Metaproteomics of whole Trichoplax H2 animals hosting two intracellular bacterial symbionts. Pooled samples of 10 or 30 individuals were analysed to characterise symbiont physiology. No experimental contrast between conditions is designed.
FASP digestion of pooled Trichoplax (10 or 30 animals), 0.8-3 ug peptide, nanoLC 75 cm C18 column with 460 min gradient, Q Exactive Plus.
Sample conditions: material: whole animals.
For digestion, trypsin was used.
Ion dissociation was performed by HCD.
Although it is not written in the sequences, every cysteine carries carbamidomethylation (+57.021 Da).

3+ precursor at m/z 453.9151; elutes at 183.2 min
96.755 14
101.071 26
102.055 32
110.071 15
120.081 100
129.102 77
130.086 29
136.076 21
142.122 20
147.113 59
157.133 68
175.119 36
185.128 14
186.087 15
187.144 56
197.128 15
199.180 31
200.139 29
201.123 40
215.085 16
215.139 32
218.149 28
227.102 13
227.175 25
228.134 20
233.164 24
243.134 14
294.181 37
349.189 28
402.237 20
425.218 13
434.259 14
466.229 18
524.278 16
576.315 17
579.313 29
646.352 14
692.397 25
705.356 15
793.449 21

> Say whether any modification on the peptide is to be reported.
No modifications to list.

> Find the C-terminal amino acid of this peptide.
K, that is, lysine.

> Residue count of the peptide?
Number of residues: 13.

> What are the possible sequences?
AIQGATLENIMAK
Probability correct: 99%

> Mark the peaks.
  147.113 y1
  218.149 y2
  349.189 y3
  576.315 y5
  705.356 y6
  524.278 y10^2
  185.128 b2
  129.102 y1-18
  130.086 y1-17
  200.139 y2-18
  201.123 y2-17
  157.133 a2
  101.071 imm Q
  102.055 imm E

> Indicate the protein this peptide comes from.
Large ribosomal subunit protein eL24 (TRIADDRAFT_63955, B3RY96, Trichoplax adhaerens), residues 81 to 93.

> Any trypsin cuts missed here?
Missed sites: 0.

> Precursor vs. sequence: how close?
Compared with the calculated m/z (453.9149), the error amounts to +0.5 ppm.